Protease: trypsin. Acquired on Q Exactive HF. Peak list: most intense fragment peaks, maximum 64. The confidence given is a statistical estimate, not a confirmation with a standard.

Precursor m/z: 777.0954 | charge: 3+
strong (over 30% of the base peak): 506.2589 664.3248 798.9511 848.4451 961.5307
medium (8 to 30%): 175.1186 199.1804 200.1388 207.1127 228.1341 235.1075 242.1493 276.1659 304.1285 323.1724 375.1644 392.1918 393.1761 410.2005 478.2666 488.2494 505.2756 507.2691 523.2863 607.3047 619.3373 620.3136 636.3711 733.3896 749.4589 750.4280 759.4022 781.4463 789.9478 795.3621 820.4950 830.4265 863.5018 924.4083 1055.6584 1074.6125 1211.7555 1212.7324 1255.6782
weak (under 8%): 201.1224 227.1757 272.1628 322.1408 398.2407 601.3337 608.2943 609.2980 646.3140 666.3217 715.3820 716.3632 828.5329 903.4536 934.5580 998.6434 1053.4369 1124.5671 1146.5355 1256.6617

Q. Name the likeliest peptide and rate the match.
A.
1. SFSAIINPPQSIILAIGTTETR [99%]

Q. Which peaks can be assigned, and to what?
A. y1 (175.1186) | y2 (276.1659) | y5 (607.3047) | y6 (664.3248) | y8 (848.4451) | y9 (961.5307) | y10 (1074.6125) | y14^2 (750.4280) | y15^2 (798.9511) | b2 (235.1075) | b3 (322.1408) | b4 (393.1761) | b5 (506.2589) | b6 (619.3373) | b7 (733.3896) | y6-H2O (646.3140) | y7-H2O (759.4022) | y15-H2O^2 (789.9478) | b3-H2O (304.1285) | b4-H2O (375.1644) | b5-H2O (488.2494) | b6-H2O (601.3337) | b7-H2O (715.3820) | b7-NH3 (716.3632) | b11-H2O (1124.5671) | a2 (207.1127) | a5 (478.2666) | internal II-CO (199.1804) | internal IN-CO (200.1388) | internal SI (201.1224) | internal II (227.1757) | internal IN (228.1341) | internal PPQ (323.1724) | internal PPQS (410.2005) | internal PPQSI (523.2863) | internal PPQSII (636.3711)
Further peaks fit a co-eluting peptide: IGAVGVGGLSGLILGLR, 2+, precursor 776.48. Ions: b3 (242.1493) | b5 (398.2407) | y8 (828.5329) | y11 (1055.6584)